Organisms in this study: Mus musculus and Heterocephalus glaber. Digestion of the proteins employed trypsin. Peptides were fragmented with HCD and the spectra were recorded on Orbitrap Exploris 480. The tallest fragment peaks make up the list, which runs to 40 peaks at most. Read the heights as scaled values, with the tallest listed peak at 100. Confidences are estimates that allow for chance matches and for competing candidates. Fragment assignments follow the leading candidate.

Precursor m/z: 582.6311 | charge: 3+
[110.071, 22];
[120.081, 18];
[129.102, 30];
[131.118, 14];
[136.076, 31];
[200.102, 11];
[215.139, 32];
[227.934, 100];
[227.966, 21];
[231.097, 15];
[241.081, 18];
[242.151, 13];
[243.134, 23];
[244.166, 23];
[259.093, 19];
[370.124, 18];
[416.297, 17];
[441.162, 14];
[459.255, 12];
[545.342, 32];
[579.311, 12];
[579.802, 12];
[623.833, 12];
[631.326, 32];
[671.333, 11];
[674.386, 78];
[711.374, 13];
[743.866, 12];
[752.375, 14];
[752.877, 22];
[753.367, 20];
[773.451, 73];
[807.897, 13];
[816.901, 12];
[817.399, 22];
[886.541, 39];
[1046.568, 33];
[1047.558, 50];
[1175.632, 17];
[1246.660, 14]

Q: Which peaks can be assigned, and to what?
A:
416.297 → y_3+ +LRK
545.342 → y_4+ +E
674.386 → y_5+ +E
773.451 → y_6+ +V
886.541 → y_7+ +L
1046.568 → y_8+ +C[Carbamidomethyl]
1175.632 → y_9+ +Q[Deamidated]
1246.660 → y_10+ +A
623.833 → y_10++
752.877 → y_12++ +EE
816.901 → y_13++ +Q
242.151 → b_2+ +IQ
129.102 → y_1-H2O+
579.311 → y_9-H2O++
579.802 → y_9-NH3++
743.866 → y_12-H2O++
807.897 → y_13-H2O++
215.139 → int(EL-CO)
231.097 → int(EE-CO)
241.081 → int(EE-H2O)
243.134 → int(EL)
259.093 → int(EE)
817.399 → y_13++ isotope

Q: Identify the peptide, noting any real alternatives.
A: IQEEAQ[Deamidated]C[Carbamidomethyl]LVEELRK
Confidence: 98%